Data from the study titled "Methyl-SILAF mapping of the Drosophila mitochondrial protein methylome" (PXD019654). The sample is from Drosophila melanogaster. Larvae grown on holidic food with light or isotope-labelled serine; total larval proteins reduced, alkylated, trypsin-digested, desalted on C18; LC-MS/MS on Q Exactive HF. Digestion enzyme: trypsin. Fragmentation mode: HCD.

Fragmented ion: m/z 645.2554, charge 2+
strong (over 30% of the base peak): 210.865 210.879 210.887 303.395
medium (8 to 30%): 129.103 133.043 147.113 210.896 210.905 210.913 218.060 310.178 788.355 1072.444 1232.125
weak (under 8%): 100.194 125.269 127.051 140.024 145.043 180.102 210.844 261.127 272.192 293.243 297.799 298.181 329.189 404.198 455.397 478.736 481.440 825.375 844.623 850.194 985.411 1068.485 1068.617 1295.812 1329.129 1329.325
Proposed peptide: C(cam)GSC(cam)SNENAYK
How sure: 85%
Modified residues: carbamidomethylation on C1 and carbamidomethylation on C4; Calculated mass: 1288.4812 Da; Mass error: +11.6 ppm; Bonds covered: 5 of 10; Peptide ends: one end was not made by the enzyme; Residues whose order the peaks leave open: C1-G2, S5-A9
Marked peaks: y1-H2O+ at 129.10 | a1+ at 133.04 | y1+ at 147.11 | b2+ at 218.06 | y2+ at 310.18 | y7+ at 825.38 | y8+ at 985.41 | y9+ at 1072.44